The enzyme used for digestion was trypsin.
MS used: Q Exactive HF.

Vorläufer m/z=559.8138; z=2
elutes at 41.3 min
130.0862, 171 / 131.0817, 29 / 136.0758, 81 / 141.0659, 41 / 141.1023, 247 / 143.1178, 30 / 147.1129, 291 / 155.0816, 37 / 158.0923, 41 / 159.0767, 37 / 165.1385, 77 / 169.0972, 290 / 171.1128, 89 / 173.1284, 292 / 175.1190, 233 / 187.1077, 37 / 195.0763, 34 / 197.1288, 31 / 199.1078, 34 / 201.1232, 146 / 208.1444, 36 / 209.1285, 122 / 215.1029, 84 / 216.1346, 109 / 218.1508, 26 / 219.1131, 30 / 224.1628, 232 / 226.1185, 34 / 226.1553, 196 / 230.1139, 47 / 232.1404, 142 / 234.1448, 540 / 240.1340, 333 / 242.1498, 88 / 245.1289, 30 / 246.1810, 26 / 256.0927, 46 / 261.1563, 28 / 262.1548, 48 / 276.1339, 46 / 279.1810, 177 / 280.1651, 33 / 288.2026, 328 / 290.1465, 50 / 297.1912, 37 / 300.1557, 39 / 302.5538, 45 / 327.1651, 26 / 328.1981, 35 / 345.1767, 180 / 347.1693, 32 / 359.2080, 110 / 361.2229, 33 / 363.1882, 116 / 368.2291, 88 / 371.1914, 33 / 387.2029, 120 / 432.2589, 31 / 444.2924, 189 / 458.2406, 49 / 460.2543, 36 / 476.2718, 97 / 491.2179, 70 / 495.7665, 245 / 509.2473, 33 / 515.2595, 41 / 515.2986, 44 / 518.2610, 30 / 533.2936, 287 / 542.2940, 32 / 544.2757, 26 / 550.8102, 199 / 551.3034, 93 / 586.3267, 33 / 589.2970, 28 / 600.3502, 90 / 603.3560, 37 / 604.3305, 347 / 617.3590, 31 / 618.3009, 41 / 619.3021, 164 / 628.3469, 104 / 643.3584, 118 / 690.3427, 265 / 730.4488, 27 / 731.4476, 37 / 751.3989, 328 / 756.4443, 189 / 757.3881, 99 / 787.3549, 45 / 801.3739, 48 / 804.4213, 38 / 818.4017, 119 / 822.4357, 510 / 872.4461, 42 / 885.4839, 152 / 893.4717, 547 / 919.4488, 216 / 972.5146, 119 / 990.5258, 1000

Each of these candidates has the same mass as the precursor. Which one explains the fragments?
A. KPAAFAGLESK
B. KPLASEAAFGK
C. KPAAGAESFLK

Option A, KPAAFAGLESK.

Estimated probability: 0.99
What each peak is: y1 (147.11), y2 (234.14), y3 (363.19), y4 (476.27), y5 (533.29), y6 (604.33), y7 (751.40), y8 (822.44), y9 (893.47), y10 (990.53), y10^2 (495.77), b2 (226.16), b3 (297.19), b4 (368.23), b5 (515.30), b7 (643.36), b8 (756.44), b9 (885.48), b10 (972.51), y1-NH3 (130.09), y2-H2O (216.13), y3-H2O (345.18), y8-H2O (804.42), b2-H2O (208.14), b2-NH3 (209.13), b3-H2O (279.18), b3-NH3 (280.17), prec-H2O^2 (550.81), prec-NH3^2 (551.30), int. PA-CO (141.10), int. GL-CO (143.12), int. PA (169.10), int. GL (171.11), int. AF (219.11), int. PAA (240.13), int. AGL (242.15), int. FAG (276.13), int. GLE (300.16), int. AFAG (347.17), int. AGLE (371.19), int. PAAF (387.20), int. PAAFA (458.24), int. PAAFAG (515.26)
Another precursor seems to contribute: SLTQASEDLR (2+), giving y1 (175.12), b2 (201.12), y2 (288.20), y5 (619.30), y6 (690.34), y7 (818.40), y8 (919.45)